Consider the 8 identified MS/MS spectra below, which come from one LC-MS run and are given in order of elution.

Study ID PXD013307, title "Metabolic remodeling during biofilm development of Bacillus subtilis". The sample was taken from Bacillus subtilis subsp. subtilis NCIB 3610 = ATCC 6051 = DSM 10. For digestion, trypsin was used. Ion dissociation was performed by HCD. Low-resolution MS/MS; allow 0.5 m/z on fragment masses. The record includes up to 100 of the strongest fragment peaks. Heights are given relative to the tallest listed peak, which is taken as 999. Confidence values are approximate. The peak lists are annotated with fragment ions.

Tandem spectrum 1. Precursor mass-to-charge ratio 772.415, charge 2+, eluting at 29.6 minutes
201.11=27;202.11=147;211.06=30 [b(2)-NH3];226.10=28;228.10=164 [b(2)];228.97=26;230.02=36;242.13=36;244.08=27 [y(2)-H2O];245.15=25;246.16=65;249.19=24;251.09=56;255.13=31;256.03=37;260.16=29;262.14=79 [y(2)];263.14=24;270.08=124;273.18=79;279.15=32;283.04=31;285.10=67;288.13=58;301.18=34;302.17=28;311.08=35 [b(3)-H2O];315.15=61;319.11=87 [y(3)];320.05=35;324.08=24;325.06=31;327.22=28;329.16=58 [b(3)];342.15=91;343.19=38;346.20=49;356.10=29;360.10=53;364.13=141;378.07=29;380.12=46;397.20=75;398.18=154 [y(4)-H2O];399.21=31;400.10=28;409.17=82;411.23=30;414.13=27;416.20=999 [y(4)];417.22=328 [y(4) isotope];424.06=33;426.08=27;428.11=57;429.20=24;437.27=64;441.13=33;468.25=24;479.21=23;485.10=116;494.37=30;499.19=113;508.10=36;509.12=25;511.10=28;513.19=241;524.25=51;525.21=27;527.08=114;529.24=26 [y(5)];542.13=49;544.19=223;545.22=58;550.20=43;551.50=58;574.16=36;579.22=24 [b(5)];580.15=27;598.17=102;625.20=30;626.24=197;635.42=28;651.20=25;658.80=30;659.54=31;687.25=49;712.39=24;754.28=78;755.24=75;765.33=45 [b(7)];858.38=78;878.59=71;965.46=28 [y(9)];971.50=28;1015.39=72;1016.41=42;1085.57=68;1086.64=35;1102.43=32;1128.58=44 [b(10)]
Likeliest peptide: VQTLHGEIHIPGDK [secure]
Intensity explained: 31%
Stretches of unproven order: V1-Q2, L4-H5, G6-E7, I8-H9, D13-K14

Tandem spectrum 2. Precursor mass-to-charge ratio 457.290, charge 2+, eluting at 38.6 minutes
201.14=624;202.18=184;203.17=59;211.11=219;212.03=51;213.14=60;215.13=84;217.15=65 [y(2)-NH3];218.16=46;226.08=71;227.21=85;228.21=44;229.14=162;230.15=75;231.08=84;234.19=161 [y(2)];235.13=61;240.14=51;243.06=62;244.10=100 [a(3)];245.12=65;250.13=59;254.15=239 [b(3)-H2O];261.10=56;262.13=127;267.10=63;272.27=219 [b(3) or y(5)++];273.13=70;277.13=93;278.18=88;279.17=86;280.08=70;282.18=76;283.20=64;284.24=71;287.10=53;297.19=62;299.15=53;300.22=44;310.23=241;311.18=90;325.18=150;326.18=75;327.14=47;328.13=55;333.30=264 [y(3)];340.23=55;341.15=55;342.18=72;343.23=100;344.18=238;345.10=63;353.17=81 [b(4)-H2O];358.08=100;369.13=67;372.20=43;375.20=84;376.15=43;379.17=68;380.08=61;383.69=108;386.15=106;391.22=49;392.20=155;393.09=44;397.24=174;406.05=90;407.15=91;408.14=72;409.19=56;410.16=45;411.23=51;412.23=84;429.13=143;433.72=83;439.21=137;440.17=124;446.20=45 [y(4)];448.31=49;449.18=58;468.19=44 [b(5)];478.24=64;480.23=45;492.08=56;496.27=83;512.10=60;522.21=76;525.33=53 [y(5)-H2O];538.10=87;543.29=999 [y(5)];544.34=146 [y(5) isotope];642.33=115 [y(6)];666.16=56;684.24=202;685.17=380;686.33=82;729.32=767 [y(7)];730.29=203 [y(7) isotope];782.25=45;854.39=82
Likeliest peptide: ALSVPLVSK [secure]
Intensity explained: 31%
Stretches of unproven order: A1-L2, S8-K9

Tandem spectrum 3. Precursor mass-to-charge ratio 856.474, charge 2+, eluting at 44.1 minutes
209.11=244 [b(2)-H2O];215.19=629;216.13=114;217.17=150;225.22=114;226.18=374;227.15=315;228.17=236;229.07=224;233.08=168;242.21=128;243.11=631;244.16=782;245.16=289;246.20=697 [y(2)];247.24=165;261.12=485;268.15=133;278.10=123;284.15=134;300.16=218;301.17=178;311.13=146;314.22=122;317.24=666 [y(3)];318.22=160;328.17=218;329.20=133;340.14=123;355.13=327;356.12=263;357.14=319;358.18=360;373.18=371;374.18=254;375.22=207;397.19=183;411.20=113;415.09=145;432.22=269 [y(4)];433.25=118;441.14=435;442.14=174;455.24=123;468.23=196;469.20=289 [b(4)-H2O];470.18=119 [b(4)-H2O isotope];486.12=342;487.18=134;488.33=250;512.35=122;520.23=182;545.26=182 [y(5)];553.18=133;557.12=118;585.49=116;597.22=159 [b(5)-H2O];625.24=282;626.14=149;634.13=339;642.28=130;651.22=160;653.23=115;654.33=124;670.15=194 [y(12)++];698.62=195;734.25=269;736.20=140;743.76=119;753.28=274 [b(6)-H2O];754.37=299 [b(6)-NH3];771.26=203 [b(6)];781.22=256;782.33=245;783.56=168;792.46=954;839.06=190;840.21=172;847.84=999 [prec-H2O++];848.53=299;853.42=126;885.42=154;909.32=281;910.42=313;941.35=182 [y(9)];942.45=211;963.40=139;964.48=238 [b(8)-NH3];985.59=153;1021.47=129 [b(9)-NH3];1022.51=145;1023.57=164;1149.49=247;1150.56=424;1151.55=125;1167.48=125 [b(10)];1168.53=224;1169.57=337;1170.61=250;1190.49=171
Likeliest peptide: EPFLQRPLGELDAVK [secure]
Intensity explained: 21%
Stretches of unproven order: E1-F3, L4-R6, P7-E10, V14-K15

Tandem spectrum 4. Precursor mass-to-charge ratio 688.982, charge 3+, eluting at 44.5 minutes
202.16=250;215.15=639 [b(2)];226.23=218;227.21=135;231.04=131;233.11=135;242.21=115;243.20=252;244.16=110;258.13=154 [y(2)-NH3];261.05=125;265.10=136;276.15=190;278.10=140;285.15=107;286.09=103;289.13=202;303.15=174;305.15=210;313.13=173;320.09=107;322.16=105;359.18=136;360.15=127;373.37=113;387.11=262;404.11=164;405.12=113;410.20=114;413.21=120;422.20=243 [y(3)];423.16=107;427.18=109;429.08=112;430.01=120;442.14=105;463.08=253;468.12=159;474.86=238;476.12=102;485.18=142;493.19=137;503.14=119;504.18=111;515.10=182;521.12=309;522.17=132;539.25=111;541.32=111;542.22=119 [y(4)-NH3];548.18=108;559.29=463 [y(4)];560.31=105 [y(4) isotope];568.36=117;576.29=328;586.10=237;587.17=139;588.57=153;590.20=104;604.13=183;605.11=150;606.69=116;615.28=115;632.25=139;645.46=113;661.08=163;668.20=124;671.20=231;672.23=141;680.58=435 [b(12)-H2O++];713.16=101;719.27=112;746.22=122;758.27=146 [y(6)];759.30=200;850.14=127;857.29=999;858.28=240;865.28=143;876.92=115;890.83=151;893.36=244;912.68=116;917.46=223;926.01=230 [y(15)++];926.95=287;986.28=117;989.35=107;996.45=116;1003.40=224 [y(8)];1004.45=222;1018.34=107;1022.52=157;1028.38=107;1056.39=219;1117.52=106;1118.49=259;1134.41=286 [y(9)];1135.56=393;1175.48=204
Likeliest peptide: TIEDC[+57.0215]QALMNMAQHFQK [probable]
Intensity explained: 17%
Stretches of unproven order: T1-I2, E3-L8, N10-M11, A12-Q13, F15-K17

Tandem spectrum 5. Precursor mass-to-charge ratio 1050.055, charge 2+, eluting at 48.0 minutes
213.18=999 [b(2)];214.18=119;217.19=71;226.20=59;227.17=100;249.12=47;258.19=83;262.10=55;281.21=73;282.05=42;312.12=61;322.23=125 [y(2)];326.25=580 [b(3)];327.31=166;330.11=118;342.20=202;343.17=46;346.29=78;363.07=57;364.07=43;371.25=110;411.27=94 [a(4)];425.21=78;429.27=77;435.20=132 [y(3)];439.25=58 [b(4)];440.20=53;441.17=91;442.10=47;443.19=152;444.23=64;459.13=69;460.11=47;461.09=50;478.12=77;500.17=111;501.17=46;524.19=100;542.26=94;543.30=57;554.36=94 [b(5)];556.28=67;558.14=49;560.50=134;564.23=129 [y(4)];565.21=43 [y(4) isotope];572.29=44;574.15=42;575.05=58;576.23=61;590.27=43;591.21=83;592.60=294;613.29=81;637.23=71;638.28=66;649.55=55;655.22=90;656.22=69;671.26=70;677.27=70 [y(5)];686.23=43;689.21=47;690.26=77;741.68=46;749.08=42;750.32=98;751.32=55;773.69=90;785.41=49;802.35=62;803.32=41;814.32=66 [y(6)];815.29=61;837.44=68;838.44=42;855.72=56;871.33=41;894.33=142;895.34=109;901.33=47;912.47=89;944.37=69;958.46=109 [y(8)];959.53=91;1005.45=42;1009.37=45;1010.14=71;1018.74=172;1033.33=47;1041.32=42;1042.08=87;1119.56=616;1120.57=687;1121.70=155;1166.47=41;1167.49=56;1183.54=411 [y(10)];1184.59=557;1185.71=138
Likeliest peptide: IVILDTFNPQGSHLEIM[+15.9949]R [secure]
Intensity explained: 26%
Stretches of unproven order: I1-V2, T6-N8, P9-Q10, G11-S12, M17-R18

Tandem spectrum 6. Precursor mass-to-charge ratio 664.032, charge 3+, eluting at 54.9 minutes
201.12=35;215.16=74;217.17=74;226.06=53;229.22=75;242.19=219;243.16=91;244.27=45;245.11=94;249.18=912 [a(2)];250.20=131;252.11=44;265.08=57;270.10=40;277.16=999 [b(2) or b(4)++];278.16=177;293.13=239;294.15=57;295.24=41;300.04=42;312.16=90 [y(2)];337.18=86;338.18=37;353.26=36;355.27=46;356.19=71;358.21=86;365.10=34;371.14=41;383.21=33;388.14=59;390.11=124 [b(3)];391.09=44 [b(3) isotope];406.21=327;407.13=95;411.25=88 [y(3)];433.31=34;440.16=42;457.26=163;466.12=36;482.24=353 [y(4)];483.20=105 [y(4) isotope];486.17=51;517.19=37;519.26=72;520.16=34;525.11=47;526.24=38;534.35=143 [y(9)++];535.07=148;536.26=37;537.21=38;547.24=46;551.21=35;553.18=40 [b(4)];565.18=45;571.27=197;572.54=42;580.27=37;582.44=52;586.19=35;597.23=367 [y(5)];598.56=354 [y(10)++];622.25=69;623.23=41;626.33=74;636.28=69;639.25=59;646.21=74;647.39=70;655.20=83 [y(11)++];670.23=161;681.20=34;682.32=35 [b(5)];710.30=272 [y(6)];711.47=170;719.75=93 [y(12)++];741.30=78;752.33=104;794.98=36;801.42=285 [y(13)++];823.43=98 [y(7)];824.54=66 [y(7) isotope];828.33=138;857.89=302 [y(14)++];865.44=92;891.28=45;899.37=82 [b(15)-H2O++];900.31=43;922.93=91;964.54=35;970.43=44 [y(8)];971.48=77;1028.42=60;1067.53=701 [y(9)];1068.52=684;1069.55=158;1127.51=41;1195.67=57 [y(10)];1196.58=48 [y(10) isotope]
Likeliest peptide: FELYELKPFIIDAVHR [secure]
Intensity explained: 48%
Stretches of unproven order: F1-E2, H15-R16

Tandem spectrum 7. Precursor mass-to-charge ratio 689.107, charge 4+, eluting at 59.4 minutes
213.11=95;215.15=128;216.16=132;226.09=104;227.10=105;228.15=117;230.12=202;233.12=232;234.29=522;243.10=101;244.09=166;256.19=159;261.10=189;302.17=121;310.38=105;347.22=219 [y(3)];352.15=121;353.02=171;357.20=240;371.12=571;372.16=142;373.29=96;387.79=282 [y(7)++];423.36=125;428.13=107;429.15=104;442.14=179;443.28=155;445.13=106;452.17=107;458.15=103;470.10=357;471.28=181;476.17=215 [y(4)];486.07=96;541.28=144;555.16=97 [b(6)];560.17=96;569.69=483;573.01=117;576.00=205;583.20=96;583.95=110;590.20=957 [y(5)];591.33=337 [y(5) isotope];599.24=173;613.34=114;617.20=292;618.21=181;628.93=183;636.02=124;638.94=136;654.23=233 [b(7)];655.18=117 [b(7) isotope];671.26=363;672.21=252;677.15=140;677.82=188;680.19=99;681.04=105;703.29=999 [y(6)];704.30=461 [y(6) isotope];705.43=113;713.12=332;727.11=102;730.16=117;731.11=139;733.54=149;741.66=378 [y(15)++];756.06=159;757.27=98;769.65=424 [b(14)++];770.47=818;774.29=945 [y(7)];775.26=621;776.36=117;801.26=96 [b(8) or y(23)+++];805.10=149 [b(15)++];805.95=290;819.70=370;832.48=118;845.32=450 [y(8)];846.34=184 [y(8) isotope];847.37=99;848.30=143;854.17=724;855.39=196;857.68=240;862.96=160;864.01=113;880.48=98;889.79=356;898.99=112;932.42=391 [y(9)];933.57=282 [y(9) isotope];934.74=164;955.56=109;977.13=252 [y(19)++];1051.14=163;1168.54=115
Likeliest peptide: LAPASDVFIEDLHEAGGVSAALNELSK [secure]
Intensity explained: 33%
Stretches of unproven order: L1-D6, I9-L12, H13-E14, G16-V18, L25-K27

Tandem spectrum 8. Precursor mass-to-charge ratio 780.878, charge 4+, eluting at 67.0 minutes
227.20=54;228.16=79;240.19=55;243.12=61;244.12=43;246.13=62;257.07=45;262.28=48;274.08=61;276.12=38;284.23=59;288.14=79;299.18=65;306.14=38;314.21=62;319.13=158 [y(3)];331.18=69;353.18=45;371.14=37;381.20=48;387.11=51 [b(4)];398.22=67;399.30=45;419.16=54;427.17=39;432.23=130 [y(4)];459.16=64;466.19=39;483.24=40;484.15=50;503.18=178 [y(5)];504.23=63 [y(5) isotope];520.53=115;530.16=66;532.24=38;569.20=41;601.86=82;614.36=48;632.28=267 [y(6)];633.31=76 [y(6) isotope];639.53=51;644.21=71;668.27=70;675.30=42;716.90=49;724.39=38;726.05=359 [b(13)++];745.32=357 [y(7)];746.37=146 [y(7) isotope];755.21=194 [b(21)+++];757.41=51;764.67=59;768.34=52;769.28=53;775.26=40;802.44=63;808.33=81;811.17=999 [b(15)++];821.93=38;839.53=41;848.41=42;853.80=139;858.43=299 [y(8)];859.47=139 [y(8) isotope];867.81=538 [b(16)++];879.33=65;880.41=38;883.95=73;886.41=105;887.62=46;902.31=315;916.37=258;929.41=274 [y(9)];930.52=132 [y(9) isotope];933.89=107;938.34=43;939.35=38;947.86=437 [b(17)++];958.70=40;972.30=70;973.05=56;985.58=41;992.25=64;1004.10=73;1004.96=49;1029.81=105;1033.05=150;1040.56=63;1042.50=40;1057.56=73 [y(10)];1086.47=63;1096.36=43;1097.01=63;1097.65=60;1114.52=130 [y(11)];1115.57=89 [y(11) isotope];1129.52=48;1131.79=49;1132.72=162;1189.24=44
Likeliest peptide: GDVDIDDHHTTEDIGIC[+57.0215]LGQALLEALGDK [secure]
Intensity explained: 50%
Stretches of unproven order: G1-D4, I5-D13, I14-G15, G27-K29